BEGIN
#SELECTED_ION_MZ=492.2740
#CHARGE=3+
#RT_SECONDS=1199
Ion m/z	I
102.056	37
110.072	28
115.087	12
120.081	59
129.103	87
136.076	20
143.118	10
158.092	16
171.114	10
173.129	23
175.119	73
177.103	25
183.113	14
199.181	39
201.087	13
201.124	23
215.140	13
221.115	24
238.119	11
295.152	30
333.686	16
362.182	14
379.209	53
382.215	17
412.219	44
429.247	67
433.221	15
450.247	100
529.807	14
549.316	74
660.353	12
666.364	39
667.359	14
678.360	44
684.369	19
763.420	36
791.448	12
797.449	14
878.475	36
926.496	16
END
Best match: KVSNPASLEVAGFR, 0.99
Elemental formula: C65H107N19O20; Matched intensity: 69%; Bonds covered: 8 of 13; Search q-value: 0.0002; Protein match: Lipoprotein (NITMOv2_3711, A0A0K2GGL1); Position in protein: 178-191; Taxon: Nitrospira moscoviensis; Measured neutral mass: 1473.800 Da; Residues whose order the peaks leave open: K1-N4, P5-A6, G12-F13
Peaks accounted for: 175.119 [y1 +R], 379.209 [y3 +GF], 450.247 [y4 +A], 549.316 [y5 +V], 678.360 [y6 +E], 791.448 [y7 +L], 878.475 [y8 +S], 429.247 [b4], 684.369 [b7 +PAS], 797.449 [b8 +L], 926.496 [b9 +E], 158.092 [y1-17], 362.182 [y3-17], 433.221 [y4-17], 660.353 [y6-18], 412.219 [b4-17], 666.364 [b7-18], 333.686 [b7-18^2+], 143.118 [VA-28 internal], 171.114 [VA internal], 173.129 [SL-28 internal], 183.113 [SL-18 internal], 201.124 [SL internal], 102.056 [imm. E], 120.081 [imm. F]

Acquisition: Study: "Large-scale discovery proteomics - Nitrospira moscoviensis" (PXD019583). The sample originates from Nitrospira moscoviensis. Sample details: strain: M-1; genome: NZ_CP011801.1; material: cells; medium: NOB mineral salts medium with nitrite; setting: membrane bioreactor, steady state; extract: membrane protein fraction (DDM solubilised). Protein cleavage by trypsin. What were the spectra measured on? Q Exactive.